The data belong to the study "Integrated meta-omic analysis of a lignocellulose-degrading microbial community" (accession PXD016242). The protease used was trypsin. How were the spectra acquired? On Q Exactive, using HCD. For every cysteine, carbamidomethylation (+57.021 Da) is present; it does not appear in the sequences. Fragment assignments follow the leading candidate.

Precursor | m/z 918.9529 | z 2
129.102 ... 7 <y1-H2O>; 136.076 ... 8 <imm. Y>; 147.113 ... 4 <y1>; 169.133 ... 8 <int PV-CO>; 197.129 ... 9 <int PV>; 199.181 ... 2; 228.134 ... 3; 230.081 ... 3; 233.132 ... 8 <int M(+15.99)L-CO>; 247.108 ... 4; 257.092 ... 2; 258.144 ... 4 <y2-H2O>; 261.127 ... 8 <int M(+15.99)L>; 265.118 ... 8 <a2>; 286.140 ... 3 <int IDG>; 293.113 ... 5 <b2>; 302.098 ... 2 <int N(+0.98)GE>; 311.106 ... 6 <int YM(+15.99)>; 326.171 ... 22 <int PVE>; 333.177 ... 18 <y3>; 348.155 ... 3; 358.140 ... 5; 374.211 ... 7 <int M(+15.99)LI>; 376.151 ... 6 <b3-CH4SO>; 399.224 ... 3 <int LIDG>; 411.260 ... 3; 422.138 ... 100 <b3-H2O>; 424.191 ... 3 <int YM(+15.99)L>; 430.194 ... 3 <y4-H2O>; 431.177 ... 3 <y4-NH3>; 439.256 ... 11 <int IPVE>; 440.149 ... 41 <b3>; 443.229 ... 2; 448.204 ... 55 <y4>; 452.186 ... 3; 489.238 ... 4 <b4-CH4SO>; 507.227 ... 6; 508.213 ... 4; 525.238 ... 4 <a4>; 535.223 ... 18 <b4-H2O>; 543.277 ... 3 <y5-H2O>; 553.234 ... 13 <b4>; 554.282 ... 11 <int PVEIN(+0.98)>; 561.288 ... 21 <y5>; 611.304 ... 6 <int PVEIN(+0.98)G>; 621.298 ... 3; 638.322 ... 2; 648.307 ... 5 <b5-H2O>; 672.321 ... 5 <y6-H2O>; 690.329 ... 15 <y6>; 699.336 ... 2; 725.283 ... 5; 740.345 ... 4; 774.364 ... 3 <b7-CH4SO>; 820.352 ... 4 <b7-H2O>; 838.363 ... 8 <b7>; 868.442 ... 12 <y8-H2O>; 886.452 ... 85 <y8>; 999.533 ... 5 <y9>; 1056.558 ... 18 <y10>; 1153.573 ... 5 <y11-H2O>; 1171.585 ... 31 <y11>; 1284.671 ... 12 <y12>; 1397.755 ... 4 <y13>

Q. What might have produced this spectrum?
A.
1) EYM(+15.99)LIDGIPVEIN(+0.98)GEK (99%)

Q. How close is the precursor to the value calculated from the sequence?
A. The calculated m/z comes out at 918.9504, for an error of +2.7 ppm.

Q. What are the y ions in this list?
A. y1, y3, y4, y5, y6, y8, y9, y10, y11, y12 and y13.

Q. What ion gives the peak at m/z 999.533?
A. At m/z 999.533: y9, corresponding to the last 9 residues (IPVEINGEK), charge 1+.

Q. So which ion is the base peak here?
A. m/z: 422.138 | Ion: b3-H2O | Description: the first 3 residues (EYM), charge 1+ after loss of water